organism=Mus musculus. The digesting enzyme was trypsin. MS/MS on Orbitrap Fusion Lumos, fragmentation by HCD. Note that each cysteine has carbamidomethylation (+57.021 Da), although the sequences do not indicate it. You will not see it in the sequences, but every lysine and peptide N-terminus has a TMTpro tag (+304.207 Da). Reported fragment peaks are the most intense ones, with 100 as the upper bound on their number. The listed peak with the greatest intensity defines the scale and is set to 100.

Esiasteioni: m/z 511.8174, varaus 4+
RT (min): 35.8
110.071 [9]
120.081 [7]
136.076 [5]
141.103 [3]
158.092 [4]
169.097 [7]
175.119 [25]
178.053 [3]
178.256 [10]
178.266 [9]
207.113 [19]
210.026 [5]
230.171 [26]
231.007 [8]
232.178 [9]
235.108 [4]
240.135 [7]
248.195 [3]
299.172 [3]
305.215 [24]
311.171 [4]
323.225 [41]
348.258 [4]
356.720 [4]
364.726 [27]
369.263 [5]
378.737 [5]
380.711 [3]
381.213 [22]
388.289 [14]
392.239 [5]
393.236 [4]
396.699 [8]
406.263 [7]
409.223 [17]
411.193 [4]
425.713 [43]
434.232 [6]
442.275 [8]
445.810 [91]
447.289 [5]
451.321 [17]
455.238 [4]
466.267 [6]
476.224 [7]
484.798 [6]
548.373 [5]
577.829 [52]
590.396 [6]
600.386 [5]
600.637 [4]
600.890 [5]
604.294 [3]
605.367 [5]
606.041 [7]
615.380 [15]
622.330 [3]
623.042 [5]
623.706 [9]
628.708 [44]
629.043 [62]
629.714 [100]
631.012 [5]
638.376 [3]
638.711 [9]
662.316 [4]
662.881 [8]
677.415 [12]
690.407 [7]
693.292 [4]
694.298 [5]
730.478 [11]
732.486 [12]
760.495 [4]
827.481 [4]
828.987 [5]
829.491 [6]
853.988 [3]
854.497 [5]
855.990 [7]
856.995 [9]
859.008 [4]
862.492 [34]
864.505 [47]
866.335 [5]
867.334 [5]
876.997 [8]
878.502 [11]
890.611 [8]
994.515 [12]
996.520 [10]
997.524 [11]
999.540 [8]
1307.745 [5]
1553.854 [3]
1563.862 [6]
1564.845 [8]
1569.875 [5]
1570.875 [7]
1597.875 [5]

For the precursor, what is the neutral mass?
2043.240 Da [(m/z − 1.00728) × 4].

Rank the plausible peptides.
KCAADLGLKR
Posterior probability: 0.90

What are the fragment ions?
| m/z | ion |
|---|---|
| 445.81 | y5++ |
| 577.83 | b5++ |
| 175.12 | y1+ |
| 305.22 | cleaved tag |
| 890.61 | y5+ |
| 662.88 | b7++ |
| 484.80 | b3++ |
| 590.40 | y2-NH3+ |
| 1307.75 | y9+ |
| 369.26 | b1++ |
| 760.50 | y4-NH3+ |
| 158.09 | y1-NH3+ |

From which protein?
Adenosine 5'-monophosphoramidase HINT1 (Hint1, P70349), residues 83 to 92.

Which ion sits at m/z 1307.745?
m/z 1307.745: y9+, the last 9 residues (CAADLGLKR), charge 1+.

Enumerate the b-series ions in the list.
b1, b3, b5 and b7.

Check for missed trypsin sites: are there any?
Yes, 2; the enzyme did not cut after K1 and K9.